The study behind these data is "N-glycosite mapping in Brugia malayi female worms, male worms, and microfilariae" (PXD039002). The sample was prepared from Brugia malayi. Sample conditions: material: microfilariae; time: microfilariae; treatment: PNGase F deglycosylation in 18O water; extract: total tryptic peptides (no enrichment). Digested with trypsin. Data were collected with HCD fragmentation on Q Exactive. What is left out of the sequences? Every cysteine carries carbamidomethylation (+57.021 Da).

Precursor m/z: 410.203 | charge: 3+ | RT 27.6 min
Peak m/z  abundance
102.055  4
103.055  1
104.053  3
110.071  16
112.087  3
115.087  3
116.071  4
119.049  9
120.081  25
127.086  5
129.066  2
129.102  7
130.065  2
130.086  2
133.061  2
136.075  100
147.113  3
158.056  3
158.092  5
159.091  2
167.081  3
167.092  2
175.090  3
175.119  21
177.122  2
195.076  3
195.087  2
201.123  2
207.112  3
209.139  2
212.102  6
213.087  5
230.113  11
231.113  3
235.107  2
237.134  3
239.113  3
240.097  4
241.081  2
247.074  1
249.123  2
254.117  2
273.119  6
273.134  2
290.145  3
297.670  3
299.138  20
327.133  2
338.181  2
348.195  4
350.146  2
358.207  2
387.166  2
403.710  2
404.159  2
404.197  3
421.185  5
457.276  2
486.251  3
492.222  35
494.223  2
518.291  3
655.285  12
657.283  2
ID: QEFETHVKPN (0.99)
PTMs: none
Elemental formula: C54H81N15O18
Theoretical neutral mass: 1227.5884 Da
Explained intensity: 24%
From protein: Receptor expression-enhancing protein (Bma-yop-1, A0A0I9N7K9)
Measured neutral mass: 1227.587 Da
Stretches of unproven order: Q1-E2, F3-E4
Peaks accounted for:
102.06: imm. E
110.07: imm. H
120.08: imm. F
133.06: y1
212.10: y2-18
213.09: y2-17
230.11: y2
240.10: b2-18
241.08: b2-17
297.67: y5^2+
338.18: internal-THV
348.20: y6^2+
358.21: y3
387.17: b3-18
403.71: y7-18^2+
404.20: precursor-18^3+
457.28: y4
486.25: y8^2+